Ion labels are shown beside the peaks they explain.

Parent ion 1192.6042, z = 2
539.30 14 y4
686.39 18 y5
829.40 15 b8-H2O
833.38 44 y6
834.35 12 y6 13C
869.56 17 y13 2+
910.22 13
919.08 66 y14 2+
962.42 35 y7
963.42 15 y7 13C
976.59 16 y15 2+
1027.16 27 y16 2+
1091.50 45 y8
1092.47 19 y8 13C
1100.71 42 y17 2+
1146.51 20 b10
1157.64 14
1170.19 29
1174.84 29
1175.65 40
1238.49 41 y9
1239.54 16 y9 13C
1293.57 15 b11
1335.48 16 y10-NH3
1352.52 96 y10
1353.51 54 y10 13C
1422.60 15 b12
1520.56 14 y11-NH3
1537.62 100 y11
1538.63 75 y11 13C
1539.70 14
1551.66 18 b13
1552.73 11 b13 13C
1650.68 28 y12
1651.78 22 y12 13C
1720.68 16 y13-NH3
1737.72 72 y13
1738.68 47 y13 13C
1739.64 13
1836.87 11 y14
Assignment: LAFTDVSIK(cam)NFEEFFNLHR
Estimated probability: 0.90
Formula: C111H162N28O31 | Calculated monoisotopic mass: 2383.1961 Da | Explained intensity: 87% | Bond coverage: 14 of 18 | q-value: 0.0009 | Species: Homo sapiens | Order taken from the database: L1-A2, N16-R19

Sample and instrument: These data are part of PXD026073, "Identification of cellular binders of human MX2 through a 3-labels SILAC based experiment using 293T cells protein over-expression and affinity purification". Organism(s): Homo sapiens. SILAC-labelled 293T cells transfected with tagged constructs; streptavidin affinity purification; pooled samples on SDS-PAGE, in-gel trypsin digestion; nanoLC C18 reversed phase, Orbitrap Velos Pro, data-dependent Top20 CID. Sample details: strain: 293T; material: cell lysate; extract: streptavidin affinity purification. Protein cleavage by trypsin. Spectra from LTQ Orbitrap Velos. MS2 resolution: low (0.5 m/z tolerance).